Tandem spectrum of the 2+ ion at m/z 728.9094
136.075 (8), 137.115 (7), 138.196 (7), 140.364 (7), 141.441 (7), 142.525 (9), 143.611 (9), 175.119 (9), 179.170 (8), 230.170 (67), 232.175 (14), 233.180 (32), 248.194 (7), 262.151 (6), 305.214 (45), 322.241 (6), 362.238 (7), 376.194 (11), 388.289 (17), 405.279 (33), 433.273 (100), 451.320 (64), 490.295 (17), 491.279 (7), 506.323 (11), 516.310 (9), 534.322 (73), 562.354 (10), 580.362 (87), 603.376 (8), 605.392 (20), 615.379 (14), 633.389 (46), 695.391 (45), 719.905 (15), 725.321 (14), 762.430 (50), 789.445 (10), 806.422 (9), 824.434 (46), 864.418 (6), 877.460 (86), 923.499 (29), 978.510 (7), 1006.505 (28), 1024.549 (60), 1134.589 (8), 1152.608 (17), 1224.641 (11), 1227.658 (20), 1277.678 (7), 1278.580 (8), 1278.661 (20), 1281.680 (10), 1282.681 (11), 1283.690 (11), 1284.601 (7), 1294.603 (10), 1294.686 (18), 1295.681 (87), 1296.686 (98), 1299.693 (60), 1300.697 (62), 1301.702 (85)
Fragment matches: intact tag = 305.214, a1 = 405.279, b1 = 433.273, y1 = 451.320, a2 = 506.323, b2-H2O = 516.310, b2 = 534.322, y2-H2O = 562.354, y2 = 580.362, a3 = 605.392, b3-H2O = 615.379, b3 = 633.389, y3 = 695.391, precursor-H2O 2+ = 719.905, b4 = 762.430, y4-H2O = 806.422, y4 = 824.434, b5 = 877.460, y5 = 923.499, a6 = 978.510, b6 = 1006.505, y6 = 1024.549
Candidates: {"[TMTpro]-QTVEDEK[TMTpro]": "99%"}
PTMs: a TMTpro tag on the N-terminus and a TMTpro tag on K7 | Elemental formula: C50[13C]14H107N11[15N]4O22 | Theoretical neutral mass: 1455.8066 Da | Precursor mass error: -1.6 ppm | Bonds covered: 6 of 6 | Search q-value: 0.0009 | From protein: Heat shock-related 70 kDa protein 2 (HSPA2, P54652) | Protein's organism: Homo sapiens | Measured neutral mass: 1455.804 Da | Order taken from the database: none

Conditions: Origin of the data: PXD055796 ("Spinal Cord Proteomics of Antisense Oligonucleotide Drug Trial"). Taxon: Homo sapiens. Experimental condition: run type: fraction series; material: spinal cord tissue; extract: high-pH reversed-phase peptide fraction; fraction: 43. Cleaved with trypsin. MS instrument: Orbitrap Astral | fragmentation: HCD.